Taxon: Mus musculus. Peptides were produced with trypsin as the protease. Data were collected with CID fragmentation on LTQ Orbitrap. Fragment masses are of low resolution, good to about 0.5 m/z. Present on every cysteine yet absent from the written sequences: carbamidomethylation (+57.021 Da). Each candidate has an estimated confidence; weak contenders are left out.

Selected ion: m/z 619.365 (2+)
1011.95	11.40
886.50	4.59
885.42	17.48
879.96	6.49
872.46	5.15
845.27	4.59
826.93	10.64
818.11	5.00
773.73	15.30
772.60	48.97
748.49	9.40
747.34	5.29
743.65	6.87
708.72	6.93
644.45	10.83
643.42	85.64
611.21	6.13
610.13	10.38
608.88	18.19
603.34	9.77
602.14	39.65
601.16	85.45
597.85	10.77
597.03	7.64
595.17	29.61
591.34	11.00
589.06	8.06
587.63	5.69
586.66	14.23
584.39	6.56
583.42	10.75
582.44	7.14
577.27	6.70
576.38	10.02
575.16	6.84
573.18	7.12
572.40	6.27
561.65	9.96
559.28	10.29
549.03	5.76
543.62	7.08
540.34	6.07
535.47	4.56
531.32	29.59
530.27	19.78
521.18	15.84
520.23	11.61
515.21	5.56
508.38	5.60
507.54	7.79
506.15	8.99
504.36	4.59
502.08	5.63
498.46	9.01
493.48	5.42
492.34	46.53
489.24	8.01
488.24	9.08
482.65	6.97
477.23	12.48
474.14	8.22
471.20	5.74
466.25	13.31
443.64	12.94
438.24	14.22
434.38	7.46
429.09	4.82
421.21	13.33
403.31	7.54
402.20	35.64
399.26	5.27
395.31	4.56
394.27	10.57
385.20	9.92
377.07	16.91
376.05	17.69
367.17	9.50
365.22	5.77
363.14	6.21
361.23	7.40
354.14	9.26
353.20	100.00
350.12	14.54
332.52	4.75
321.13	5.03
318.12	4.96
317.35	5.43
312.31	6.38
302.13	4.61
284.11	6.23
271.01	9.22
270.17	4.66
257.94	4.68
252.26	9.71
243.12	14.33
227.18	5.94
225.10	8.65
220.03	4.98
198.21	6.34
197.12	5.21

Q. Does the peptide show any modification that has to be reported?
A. Yes, namely cyclisation to pyroglutamate on the N-terminus.

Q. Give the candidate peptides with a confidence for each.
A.
- (pyro)-QLQLELKNLR (prob. 98%)

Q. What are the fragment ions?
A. 197.12 (a2); 225.10 (b2); 270.17 (y2-H2O); 353.20 (b3); 354.14 (b3 iso1); 385.20 (y3-NH3); 402.20 (y3); 403.31 (y3 iso1); 438.24 (a4); 466.25 (b4); 530.27 (y4); 595.17 (b5); 643.42 (y5); 644.45 (y5 iso1); 772.60 (y6); 773.73 (y6 iso1); 885.42 (y7); 886.50 (y7 iso1)